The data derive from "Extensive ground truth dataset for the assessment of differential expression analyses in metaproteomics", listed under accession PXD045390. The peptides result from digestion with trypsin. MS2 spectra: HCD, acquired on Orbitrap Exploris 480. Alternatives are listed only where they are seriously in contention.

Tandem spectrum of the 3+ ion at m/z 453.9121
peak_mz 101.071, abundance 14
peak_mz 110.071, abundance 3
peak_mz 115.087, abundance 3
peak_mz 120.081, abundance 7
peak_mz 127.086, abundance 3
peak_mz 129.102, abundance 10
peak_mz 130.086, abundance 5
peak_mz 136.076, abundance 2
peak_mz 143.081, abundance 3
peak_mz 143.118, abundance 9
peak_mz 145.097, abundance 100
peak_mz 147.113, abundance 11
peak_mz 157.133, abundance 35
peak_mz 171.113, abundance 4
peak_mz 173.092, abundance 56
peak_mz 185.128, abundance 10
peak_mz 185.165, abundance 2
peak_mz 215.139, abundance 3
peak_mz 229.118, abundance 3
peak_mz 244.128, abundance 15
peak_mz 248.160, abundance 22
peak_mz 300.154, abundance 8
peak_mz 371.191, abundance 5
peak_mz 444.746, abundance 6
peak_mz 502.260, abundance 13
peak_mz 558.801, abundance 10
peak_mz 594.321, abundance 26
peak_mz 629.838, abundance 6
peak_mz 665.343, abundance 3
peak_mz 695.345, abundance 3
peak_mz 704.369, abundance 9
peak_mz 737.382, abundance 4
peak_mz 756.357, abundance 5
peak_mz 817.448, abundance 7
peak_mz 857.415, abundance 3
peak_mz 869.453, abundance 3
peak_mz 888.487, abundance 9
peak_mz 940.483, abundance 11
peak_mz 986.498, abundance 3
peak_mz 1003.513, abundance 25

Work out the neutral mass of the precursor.
The neutral mass is 1358.714 Da, from (m/z − 1.00728) × 3.

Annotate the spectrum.
145.097 [a2], 173.092 [b2], 157.133 [int(AI-CO)], 594.321 [y11++], 1003.513 [y9], 248.160 [y2], 244.128 [b3], 502.260 [y9++], 147.113 [y1], 185.128 [int(AI)], 558.801 [y10++], 129.102 [y1-H2O], 704.369 [y6], 888.487 [y8], 300.154 [int(AID)], 817.448 [y7], 629.838 [y12++], 444.746 [y8++], 371.191 [int(AAID)], 130.086 [y1-NH3], 115.087 [int(AA-CO)], 143.081 [int(AA)], 229.118 [int(ID)]

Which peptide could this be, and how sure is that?
TAAIDAINRGETK
Reliability: almost certain